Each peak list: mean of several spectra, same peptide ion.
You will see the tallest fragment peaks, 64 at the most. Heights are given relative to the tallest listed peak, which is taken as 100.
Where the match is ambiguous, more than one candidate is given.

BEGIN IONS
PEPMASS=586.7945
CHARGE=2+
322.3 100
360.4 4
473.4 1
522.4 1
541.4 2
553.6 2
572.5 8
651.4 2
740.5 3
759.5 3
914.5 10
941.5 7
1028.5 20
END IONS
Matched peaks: y(2)+ = 322.3 | y(8)+ = 941.5 | b(2)+ = 360.4 | a(5)+ = 651.4
Peptide: (itraq4)-SQYVGGDFR
ID confidence: 90%
Mods: an iTRAQ 4-plex tag on the N-terminus
Molecular formula: C49[13C]3H77N14[15N]O16
Monoisotopic mass: 1171.5744 Da
Explained intensity: 69%
Backbone bonds with an ion: 3 of 8

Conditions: Derived from Arabidopsis thaliana. Precursors were fragmented using CID. Expect fragment mass errors of up to 0.5 m/z.